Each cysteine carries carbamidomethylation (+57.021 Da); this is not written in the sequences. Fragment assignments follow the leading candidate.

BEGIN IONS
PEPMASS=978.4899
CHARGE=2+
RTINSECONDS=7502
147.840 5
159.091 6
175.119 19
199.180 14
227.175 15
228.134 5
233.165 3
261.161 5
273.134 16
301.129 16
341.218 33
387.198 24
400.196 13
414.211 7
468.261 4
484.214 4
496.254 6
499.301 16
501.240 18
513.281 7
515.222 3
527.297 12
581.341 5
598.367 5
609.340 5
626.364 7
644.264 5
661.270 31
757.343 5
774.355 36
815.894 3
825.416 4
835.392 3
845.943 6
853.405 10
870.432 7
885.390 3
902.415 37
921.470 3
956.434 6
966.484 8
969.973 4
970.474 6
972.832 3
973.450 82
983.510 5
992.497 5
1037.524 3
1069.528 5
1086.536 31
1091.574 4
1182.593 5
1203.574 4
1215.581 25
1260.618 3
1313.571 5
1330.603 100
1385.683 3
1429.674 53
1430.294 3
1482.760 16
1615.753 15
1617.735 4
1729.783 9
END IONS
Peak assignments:
- y11, 1330.603
- y8, 973.450
- y12, 1429.674
- y7, 902.415
- y6, 774.355
- b3, 341.218
- y9, 1086.536
- y5, 661.270
- y10, 1215.581
- y3, 387.198
- y1, 175.119
- y4, 501.240
- internal NW-CO, 273.134
- internal NW, 301.129
- a4, 499.301
- y13, 1615.753
- b2, 227.175
- a2, 199.180
- internal NWV, 400.196
- b4, 527.297
- b7-NH3, 853.405
- y14, 1729.783
- b8-NH3, 966.484
- b7, 870.432
- internal LNWV, 513.281
- b5, 626.364
- internal LNW, 414.211
- Imm-W, 159.091
- prec-NH3++ 13C, 970.474
- a5, 598.367
- b5-NH3, 609.340
- b8, 983.510
- y11-NH3, 1313.571
- internal LN, 228.134
- y4-NH3, 484.214
- prec-NH3++, 969.973
- internal NWVD, 515.222
- b9-NH3, 1037.524
- y7-NH3, 885.390
Best candidate: LLNWVDEIAQLCNPDR (99%)
Modifications: only the fixed ones
Chemical formula: C85H134N24O27S
Monoisotopic mass: 1954.9571 Da
Mass error: +4.2 ppm
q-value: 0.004
Precursor neutral mass: 1954.965 Da
Residues whose order the peaks leave open: P14-D15

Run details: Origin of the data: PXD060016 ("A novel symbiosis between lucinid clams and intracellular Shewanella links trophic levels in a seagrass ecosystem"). Sample conditions: organism: Loripes orbiculatus with symbionts (Candidatus Thiodiazotropha taylori, Shewanella sp.); material: gill tissue; setting: intertidal seagrass sediment. The enzyme used for digestion was trypsin. For these measurements the instrument was Q Exactive HF and fragmentation was done by HCD.